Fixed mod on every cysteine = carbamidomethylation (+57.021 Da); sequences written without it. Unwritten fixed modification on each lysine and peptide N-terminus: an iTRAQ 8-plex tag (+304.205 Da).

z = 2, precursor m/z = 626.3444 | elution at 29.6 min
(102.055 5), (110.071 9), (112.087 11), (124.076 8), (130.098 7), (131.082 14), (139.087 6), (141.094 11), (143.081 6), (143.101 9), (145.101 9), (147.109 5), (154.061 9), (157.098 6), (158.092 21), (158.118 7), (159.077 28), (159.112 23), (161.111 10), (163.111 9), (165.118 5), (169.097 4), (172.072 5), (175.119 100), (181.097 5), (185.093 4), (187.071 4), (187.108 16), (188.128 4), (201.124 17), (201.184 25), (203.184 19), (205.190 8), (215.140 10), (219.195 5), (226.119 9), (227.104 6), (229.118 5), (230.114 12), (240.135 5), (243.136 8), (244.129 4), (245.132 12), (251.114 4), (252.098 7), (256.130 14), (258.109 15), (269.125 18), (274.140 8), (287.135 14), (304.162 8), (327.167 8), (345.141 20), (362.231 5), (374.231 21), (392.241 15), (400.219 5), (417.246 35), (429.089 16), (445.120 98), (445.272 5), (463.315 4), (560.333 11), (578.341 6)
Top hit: SVSAADIER 99%
Formula: C45[13C]7H90N15[15N]O19; Explained intensity: 34%; Backbone bonds with an ion: 5 of 8; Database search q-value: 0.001; Source protein: Katanin p60 ATPase-containing subunit A1 (Katna1, Q6E0V2); Precursor neutral mass: 1250.674 Da; Order not shown by the fragments: V2-S3, A4-D6
Peak annotations: 102.055: imm. E, 112.087: imm. R-NH3, 158.092: y1-NH3, 175.119: y1, 230.114: int(SAA), 258.109: int(AAD), 287.135: y2-NH3, 304.162: y2, 345.141: int(SAAD), 392.241: b1, 400.219: y3-NH3, 417.246: y3, 463.315: a2, 560.333: b3-H2O, 578.341: b3

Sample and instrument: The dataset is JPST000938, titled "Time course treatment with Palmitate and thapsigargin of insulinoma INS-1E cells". Derived from Rattus rattus. Conditions of this sample: material: INS-1E insulinoma cells; strain: INS-1E. Peptides were generated by digestion with trypsin. The instrument in this experiment was LTQ Orbitrap Velos; ions were fragmented by HCD.